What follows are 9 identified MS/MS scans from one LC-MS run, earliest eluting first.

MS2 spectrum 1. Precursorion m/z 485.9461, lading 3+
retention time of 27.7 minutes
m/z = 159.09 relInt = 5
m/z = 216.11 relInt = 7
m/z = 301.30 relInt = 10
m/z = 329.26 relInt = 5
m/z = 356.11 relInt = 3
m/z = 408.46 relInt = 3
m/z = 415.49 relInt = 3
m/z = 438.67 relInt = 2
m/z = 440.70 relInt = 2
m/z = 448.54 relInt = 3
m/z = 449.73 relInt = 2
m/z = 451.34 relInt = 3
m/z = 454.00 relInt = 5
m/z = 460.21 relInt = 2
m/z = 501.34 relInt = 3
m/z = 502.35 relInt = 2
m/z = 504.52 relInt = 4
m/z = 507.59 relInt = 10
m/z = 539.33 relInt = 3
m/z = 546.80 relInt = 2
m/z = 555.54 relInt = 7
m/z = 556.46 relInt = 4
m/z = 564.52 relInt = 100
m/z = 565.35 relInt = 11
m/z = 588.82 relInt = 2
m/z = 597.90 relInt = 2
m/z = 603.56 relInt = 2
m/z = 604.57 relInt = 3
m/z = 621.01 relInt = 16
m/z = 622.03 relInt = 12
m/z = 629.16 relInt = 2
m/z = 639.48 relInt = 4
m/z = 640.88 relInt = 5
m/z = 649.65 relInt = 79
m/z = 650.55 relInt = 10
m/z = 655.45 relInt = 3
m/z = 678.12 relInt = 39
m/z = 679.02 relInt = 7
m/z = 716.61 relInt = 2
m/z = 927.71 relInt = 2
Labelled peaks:
564.52 → y11^2+
649.65 → y13^2+
678.12 → y14^2+
621.01 → y12^2+
507.59 → y10^2+
301.30 → a4
159.09 → b2
329.26 → b4
501.34 → y5
655.45 → b14^2+
415.49 → y8^2+
716.61 → y7
Candidate peptides:
1) TGGINSPLSKPAVSK	90%
Monoisotopic mass: 1454.8093 Da
Share of listed intensity explained: 70%

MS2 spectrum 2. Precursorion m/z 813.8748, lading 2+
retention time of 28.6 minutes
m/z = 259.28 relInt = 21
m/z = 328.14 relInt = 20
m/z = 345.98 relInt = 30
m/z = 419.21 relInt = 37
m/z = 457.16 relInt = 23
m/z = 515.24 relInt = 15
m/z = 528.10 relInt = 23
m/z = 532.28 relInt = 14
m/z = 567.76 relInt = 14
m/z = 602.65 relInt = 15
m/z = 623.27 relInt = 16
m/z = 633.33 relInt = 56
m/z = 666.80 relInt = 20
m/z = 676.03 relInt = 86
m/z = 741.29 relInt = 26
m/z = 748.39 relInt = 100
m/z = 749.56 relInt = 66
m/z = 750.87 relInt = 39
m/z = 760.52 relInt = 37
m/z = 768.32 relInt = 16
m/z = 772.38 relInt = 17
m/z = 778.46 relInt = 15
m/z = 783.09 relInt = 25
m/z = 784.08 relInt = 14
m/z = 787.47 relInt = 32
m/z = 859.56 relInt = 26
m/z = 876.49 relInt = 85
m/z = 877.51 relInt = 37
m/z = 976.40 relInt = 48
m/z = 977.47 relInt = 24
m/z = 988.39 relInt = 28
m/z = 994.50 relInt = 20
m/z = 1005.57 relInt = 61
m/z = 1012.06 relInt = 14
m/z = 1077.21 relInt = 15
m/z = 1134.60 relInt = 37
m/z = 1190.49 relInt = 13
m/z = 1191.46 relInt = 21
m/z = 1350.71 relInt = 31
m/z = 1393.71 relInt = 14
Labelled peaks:
748.39 → y7
676.03 → y12^2+
876.49 → y8
1005.57 → y9
633.33 → y6
976.40 → b8-18
1134.60 → y10
877.51 → y8 M+1
419.21 → y4
1350.71 → y12
977.47 → b8-18 M+1
1191.46 → b10-17
666.80 → y12-18^2+
994.50 → b8
623.27 → y11-18^2+
515.24 → y5-17
532.28 → y5
1393.71 → b12
567.76 → y10^2+
1190.49 → b10-18
Candidate peptides:
1) EFSEEEKDTLGQSK	99%
Monoisotopic mass: 1625.7421 Da
Share of listed intensity explained: 60%

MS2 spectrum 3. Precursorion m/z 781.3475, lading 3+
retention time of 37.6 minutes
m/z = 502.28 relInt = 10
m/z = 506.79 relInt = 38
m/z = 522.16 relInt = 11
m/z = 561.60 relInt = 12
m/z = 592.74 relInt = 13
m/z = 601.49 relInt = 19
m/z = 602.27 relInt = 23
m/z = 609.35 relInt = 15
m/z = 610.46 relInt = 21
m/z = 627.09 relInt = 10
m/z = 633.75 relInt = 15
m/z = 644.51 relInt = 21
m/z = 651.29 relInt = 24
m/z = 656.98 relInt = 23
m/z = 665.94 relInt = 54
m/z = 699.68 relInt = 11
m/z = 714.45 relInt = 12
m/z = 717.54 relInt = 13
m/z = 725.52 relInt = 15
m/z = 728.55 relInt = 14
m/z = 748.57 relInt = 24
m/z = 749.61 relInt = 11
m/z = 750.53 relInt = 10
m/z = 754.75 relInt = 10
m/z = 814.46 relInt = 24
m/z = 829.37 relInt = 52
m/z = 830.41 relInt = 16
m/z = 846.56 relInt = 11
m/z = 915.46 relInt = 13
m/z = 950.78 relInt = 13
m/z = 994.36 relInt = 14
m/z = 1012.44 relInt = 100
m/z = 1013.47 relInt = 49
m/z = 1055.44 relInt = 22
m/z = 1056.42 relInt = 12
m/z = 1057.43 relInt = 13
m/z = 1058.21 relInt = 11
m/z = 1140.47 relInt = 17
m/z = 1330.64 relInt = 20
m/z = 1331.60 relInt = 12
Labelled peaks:
1012.44 → y8
665.94 → b11^2+
829.37 → b7
1013.47 → y8 M+1
506.79 → y8^2+
651.29 → y5
814.46 → y6
656.98 → b11-18^2+
1055.44 → b9
644.51 → y10^2+
1330.64 → b11
1140.47 → y9
830.41 → b7 M+1
950.78 → y15^2+
1057.43 → y17^2+
592.74 → b10-18^2+
915.46 → y7
1331.60 → b11 M+1
1056.42 → b9 M+1
714.45 → b6 or b12^2+
846.56 → b14^2+
522.16 → y4
Candidate peptides:
1) LDTLRDDPEM(+15.99)QPTYEM(+15.99)AER	99%
Monoisotopic mass: 2341.0202 Da
Share of listed intensity explained: 69%
Taxon: Sus scrofa

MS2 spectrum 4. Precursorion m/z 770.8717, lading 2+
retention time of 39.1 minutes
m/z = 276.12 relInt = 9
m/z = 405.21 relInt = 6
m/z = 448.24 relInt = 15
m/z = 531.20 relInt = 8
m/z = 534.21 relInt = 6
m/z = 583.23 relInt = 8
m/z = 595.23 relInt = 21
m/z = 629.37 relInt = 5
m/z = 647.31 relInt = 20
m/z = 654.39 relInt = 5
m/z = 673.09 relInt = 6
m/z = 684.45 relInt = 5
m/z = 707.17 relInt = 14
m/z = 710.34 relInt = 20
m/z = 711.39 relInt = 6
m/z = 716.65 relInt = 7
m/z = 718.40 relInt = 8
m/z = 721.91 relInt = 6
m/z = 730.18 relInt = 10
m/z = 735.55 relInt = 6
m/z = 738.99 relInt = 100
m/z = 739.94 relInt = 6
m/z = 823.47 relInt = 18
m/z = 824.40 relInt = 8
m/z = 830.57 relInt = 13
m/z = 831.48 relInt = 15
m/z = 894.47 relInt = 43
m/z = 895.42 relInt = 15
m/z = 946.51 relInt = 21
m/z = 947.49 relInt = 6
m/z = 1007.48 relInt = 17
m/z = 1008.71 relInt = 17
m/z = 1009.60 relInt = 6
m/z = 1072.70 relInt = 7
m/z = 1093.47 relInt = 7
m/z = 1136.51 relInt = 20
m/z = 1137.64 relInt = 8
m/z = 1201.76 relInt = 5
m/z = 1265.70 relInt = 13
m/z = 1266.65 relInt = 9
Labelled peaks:
894.47 → y8
595.23 → y5
946.51 → b8
710.34 → y6
647.31 → b5
1136.51 → y10
823.47 → y7
1007.48 → y9
895.42 → y8 M+1
831.48 → b7
448.24 → y4
1265.70 → y11
276.12 → b2
1266.65 → y11 M+1
718.40 → b6
824.40 → y7 M+1
1137.64 → y10 M+1
1093.47 → b9
534.21 → b4
947.49 → b8 M+1
711.39 → y6 M+1
405.21 → b3
629.37 → b5-18
Candidate peptides:
1) M(+15.99)KEEIALDM(+15.99)PGFK	99%
Monoisotopic mass: 1539.7313 Da
Share of listed intensity explained: 58%

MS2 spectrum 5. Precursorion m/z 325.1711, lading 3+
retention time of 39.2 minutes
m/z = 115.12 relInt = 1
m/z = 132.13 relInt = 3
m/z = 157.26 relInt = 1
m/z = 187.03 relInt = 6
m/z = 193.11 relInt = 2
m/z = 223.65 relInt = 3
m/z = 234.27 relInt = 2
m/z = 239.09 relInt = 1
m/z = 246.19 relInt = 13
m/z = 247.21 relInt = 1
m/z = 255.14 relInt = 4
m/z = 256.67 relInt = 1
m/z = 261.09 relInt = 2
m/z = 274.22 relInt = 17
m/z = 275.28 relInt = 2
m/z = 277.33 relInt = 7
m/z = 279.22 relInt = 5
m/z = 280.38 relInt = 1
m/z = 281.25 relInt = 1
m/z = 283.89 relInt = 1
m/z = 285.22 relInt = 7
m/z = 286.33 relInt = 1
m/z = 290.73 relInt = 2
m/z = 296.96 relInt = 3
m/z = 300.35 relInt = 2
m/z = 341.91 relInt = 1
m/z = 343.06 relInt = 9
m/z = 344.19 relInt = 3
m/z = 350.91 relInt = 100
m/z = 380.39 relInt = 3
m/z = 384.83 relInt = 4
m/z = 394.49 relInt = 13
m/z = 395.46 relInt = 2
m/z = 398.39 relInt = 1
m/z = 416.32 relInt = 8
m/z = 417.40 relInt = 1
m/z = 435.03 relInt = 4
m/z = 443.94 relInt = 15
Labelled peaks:
350.91 → y5^2+
274.22 → b2
443.94 → y6^2+
246.19 → a2
416.32 → y3
277.33 → y4^2+
417.40 → y3 M+1
Candidate peptides:
1) SWFHIQR	98%
Monoisotopic mass: 972.4930 Da
Share of listed intensity explained: 64%

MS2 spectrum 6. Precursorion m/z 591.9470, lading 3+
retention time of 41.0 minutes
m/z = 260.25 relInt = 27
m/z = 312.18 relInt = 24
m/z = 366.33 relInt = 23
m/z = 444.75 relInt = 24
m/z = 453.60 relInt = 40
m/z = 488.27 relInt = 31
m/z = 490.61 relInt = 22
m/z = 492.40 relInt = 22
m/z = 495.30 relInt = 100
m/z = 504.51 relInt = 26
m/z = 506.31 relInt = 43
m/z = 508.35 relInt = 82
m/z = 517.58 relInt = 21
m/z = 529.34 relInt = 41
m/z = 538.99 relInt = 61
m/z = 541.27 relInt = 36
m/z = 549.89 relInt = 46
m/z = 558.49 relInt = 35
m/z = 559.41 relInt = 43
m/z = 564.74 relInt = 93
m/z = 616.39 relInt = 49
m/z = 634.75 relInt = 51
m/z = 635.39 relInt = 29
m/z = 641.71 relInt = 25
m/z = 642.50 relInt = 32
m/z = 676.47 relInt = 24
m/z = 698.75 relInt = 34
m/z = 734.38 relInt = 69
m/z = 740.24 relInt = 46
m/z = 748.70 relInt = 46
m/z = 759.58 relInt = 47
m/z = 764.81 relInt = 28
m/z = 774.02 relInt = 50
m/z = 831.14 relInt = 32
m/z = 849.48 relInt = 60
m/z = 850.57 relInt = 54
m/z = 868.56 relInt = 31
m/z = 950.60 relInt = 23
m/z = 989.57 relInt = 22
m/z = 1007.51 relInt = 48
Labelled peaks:
508.35 → y8^2+
634.75 → y11^2+
759.58 → b7
740.24 → y6
506.31 → b4
868.56 → y7
641.71 → b11^2+
444.75 → b8-18^2+
676.47 → b12-18^2+ or y12-18^2+
492.40 → y4
517.58 → b9^2+
Candidate peptides:
1) KFETPGVM(+15.99)QFTSEEK	90%
Monoisotopic mass: 1772.8291 Da
Share of listed intensity explained: 25%

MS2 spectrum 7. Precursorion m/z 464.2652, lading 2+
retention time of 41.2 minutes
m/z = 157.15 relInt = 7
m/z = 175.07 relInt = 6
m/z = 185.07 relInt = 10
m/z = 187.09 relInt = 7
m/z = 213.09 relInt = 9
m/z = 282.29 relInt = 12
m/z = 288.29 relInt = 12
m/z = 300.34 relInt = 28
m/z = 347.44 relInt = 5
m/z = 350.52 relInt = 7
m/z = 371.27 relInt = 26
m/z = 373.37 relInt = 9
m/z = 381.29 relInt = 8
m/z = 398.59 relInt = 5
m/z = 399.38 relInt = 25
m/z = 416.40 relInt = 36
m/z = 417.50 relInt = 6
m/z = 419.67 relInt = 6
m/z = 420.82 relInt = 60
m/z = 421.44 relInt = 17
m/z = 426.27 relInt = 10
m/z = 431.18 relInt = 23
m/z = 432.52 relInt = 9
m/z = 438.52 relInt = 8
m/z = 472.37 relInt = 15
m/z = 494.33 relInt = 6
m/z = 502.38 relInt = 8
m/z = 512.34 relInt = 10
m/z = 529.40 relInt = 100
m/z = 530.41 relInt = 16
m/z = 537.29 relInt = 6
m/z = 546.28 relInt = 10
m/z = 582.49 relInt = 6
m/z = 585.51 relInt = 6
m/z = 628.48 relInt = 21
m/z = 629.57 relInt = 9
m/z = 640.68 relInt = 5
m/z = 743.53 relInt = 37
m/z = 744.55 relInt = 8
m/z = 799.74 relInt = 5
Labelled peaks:
529.40 → y4
420.82 → y7^2+
743.53 → y6
416.40 → y3
300.34 → b3
371.27 → a4
399.38 → b4 or y3-17
628.48 → y5
530.41 → y4 M+1
288.29 → y2
282.29 → b3-18
512.34 → b5
185.07 → b2
629.57 → y5 M+1
381.29 → b4-18
744.55 → y6 M+1
175.07 → y1
417.50 → y3 M+1
494.33 → b5-18
Candidate peptides:
1) SPDVLQIR	99%
Monoisotopic mass: 926.5185 Da
Share of listed intensity explained: 71%

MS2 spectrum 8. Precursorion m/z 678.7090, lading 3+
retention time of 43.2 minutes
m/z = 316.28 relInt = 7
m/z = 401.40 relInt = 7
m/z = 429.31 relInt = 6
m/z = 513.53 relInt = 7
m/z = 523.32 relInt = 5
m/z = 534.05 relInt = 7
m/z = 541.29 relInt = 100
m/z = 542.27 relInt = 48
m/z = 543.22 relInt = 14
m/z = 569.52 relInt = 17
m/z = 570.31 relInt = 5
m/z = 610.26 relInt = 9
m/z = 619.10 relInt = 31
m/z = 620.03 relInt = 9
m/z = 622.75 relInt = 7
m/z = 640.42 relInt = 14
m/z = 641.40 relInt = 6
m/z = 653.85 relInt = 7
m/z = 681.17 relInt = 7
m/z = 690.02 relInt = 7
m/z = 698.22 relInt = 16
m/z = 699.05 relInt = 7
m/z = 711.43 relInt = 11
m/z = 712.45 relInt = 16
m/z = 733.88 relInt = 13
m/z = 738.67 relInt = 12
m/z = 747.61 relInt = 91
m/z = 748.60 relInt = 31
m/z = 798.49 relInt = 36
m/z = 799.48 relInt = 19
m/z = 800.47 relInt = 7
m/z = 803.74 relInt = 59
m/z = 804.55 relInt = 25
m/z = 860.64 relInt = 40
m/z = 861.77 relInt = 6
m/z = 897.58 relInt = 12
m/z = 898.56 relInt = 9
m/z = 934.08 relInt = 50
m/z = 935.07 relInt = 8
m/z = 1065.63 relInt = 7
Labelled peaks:
541.29 → y5
747.61 → b14^2+
803.74 → y15^2+
798.49 → y8
619.10 → b11^2+
799.48 → y8 M+1
569.52 → b10^2+
698.22 → b13^2+
640.42 → y6
897.58 → y9
738.67 → b14-18^2+ or y14-17^2+
711.43 → y7
610.26 → b11-18^2+ or b11-17^2+
513.53 → y10^2+
622.75 → y17^3+
316.28 → b3
429.31 → b4
641.40 → y6 M+1
523.32 → y5-18
Candidate peptides:
1) APFILDQSHKVSAVPATPR	99%
Monoisotopic mass: 2033.1058 Da
Share of listed intensity explained: 58%

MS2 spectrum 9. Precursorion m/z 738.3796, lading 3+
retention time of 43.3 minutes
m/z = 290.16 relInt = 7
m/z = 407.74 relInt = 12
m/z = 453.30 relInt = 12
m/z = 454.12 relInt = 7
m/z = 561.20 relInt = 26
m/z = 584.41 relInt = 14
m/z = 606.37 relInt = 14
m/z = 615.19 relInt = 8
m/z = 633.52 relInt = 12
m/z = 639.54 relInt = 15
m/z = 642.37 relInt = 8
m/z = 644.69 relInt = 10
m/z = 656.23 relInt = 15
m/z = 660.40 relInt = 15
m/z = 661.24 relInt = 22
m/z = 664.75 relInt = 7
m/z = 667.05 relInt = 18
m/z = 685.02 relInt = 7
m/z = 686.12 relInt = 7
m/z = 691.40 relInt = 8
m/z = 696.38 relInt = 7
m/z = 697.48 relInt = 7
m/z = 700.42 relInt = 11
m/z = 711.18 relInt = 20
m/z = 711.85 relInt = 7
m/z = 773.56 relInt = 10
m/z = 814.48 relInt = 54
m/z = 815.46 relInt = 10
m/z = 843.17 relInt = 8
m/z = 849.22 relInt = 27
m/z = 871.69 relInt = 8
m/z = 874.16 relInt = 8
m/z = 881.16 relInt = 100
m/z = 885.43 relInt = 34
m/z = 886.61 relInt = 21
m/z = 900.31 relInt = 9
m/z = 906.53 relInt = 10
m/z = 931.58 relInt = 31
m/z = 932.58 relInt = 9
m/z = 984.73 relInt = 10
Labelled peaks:
881.16 → y16^2+
814.48 → y7
885.43 → y8
931.58 → y17^2+
561.20 → y10^2+
886.61 → y8 M+1
606.37 → b11-18^2+
453.30 → b4
407.74 → y7^2+
700.42 → b13^2+ or y6-17
984.73 → y9
815.46 → y7 M+1
691.40 → b13-18^2+
664.75 → b12^2+
Candidate peptides:
1) TLHTPPM(+15.99)NLAHVAPPASTWR	90%
Monoisotopic mass: 2212.1211 Da
Share of listed intensity explained: 54%

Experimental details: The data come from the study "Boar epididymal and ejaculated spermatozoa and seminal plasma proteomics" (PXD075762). This sample is of Sus scrofa domesticus origin. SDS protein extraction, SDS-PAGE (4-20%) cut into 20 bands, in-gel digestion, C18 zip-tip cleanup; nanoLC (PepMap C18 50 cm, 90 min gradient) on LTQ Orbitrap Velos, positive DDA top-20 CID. Experimental condition: strain: Pietrain; material: ejaculated spermatozoa; health: mature fertile; fraction: gel band 3; extract: SDS extraction, SDS-PAGE in-gel tryptic digest. Enzyme: trypsin. These are CID spectra acquired on LTQ Orbitrap Velos. Low-resolution MS/MS; allow 0.5 m/z on fragment masses.